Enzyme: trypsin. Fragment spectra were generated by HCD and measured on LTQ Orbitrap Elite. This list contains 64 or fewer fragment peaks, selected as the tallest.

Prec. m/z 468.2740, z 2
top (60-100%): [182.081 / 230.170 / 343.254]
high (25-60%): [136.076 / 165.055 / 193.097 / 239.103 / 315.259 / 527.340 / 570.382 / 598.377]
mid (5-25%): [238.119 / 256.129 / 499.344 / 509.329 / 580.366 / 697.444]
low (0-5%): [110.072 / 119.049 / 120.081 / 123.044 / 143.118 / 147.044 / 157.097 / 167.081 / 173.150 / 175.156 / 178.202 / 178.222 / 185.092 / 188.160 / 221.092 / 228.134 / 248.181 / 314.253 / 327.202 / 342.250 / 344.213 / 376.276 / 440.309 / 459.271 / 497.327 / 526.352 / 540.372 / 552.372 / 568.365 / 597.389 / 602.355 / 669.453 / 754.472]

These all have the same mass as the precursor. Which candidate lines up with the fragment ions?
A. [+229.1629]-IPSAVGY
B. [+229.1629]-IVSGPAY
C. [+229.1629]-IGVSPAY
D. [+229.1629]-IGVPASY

A
Totals of matched b and y ions: 8 for A, 3 for B, 4 for C and 4 for D.

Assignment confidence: 99%
Assigned peaks:
343.254  b1+
182.081  y1+
230.170  intact tag
136.076  imm. Y
598.377  b4+
315.259  a1+
570.382  a4+
527.340  b3+
239.103  y2+
509.329  b3-H2O+
580.366  b4-H2O+
499.344  a3+
697.444  b5+
256.129  PSA internal
238.119  PSA-H2O internal
669.453  a5+
440.309  b2+
185.092  PS internal
754.472  b6+
157.097  VG internal
167.081  PS-H2O internal
221.092  y2-H2O+
459.271  prec-H2O++
228.134  AVG internal